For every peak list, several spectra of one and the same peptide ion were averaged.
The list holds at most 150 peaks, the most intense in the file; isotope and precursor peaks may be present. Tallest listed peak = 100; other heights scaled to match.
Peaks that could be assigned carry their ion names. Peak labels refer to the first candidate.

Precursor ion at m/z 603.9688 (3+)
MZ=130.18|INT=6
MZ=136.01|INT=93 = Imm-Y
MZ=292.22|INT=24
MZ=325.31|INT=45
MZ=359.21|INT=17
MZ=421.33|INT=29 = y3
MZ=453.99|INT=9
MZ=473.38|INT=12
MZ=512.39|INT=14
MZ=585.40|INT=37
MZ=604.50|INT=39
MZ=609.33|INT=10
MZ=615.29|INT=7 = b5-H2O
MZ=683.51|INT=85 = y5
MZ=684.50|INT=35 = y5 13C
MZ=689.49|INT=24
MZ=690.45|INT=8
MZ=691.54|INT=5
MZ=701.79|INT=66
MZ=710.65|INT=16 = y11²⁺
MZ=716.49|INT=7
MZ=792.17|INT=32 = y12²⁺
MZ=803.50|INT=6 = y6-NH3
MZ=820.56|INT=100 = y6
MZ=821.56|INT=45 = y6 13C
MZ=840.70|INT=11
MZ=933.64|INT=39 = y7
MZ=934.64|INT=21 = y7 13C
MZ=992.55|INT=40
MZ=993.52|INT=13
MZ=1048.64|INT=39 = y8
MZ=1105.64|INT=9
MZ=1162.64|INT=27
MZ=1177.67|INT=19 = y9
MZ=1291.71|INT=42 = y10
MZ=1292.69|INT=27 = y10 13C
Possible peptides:
- LNYQNEDIHVYFVR [high, 99%]
Calculated mass: 1808.8846 Da; Explained intensity: 60%; Bonds covered: 9 of 13

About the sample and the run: The sample was sourced from Zea mays. Fragmentation was done with HCD. Fragment m/z values are accurate only to about 0.5.